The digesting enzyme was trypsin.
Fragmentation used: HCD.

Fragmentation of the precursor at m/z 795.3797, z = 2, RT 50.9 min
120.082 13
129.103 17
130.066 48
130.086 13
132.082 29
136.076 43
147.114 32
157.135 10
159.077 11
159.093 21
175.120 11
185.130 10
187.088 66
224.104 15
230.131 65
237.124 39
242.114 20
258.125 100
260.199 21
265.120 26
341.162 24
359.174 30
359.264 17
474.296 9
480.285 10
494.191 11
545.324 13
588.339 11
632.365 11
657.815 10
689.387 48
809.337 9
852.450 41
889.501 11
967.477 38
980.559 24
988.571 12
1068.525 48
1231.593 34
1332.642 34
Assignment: AWTYTDYGSADVLK (99%)
Modifications: none
Formula: C73H104N16O24
Monoisotopic mass: 1588.7409 Da
Matched intensity: 69%
Bond coverage: 11 of 13
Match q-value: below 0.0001
Observed mass: 1588.745 Da
Residues whose order the peaks leave open: A1-W2, S9-A10
Peaks accounted for:
147.114	y1
260.199	y2
359.264	y3
474.296	y4
632.365	y6
689.387	y7
852.450	y8
967.477	y9
1068.525	y10
1231.593	y11
1332.642	y12
258.125	b2
359.174	b3
129.103	y1-18
130.086	y1-17
657.815	y12-18^2
341.162	b3-18
230.131	a2
159.077	internal-SA
237.124	internal-TY-28
265.120	internal-TY
136.076	immonium Y
159.093	immonium W